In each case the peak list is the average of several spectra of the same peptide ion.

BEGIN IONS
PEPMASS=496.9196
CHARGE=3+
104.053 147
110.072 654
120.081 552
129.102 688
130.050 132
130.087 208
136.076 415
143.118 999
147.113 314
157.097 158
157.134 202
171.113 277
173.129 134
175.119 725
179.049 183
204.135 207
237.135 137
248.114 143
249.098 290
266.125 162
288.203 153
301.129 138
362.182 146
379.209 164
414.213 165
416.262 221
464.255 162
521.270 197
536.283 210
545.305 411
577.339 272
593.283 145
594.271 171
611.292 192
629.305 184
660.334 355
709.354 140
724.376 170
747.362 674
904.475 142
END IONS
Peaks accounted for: 110.072 imm H, 136.076 imm Y, 175.119 y1, 248.114 b2-H2O, 249.098 b2-NH3, 266.125 b2, 288.203 y2, 362.182 b3-NH3, 379.209 b3, 414.213 internal-HLY, 416.262 y3, 545.305 y4, 611.292 b5-H2O, 629.305 b5, 660.334 y5, 724.376 b6-H2O, 747.362 y6
Top candidate: QHLYSISDEQLR (confidence 99%)
PTMs: none; Bonds covered: 9 of 11; Source protein: Oligopeptidase A (prlC, P27298); Taxon: Escherichia coli

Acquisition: Sample: Escherichia coli. Fragmentation used: HCD.